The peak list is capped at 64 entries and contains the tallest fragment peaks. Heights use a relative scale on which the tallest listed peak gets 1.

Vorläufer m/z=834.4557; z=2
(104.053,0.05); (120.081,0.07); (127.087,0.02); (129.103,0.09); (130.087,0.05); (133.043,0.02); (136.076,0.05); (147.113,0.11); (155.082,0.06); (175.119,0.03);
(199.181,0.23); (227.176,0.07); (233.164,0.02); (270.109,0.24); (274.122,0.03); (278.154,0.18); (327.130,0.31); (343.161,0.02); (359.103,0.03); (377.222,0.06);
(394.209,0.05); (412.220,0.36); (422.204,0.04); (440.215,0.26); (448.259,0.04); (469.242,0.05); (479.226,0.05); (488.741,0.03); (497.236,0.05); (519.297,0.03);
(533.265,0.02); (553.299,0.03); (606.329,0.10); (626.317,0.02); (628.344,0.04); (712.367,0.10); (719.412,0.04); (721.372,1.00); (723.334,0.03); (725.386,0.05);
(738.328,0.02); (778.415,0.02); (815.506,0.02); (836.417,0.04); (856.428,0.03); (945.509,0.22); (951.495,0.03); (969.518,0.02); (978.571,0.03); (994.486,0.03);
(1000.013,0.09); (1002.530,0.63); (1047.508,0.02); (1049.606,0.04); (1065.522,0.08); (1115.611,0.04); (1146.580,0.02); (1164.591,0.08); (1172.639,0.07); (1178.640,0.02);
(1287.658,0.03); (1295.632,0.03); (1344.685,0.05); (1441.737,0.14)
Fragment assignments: 147.113: y1 +K; 278.154: y2 +M; 377.222: y3 +V; 448.259: y4 +A; 519.297: y5 +A; 606.329: y6 +S; 719.412: y7 +I; 945.509: y9 +PE; 1002.530: y10 +G; 1115.611: y11 +I; 1172.639: y12 +G; 1287.658: y13 +D; 1344.685: y14 +G; 1441.737: y15 +P; 721.372: y15 2+; 227.176: b2 +LI; 553.299: b6; 129.103: y1-H2O; 130.087: y1-NH3; 712.367: y15-H2O 2+; 199.181: a2; 127.087: internal PG-CO; 155.082: internal PG; 270.109: internal PGD; 327.130: internal PGDG; 343.161: internal GDGI; 440.215: internal PGDGI; 497.236: internal PGDGIG; 104.053: imm. M
ID: LIPGDGIGPEISAAVMK (0.99)
Formula: C74H126N18O23S | Bond coverage: 14 of 16 | Organism: Homo sapiens | Measured neutral mass: 1666.897 Da

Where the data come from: Species: Homo sapiens. The sample: material: kidney tissue; method: LC-MS/MS, Q Exactive HF. MS2 fragmentation method: HCD.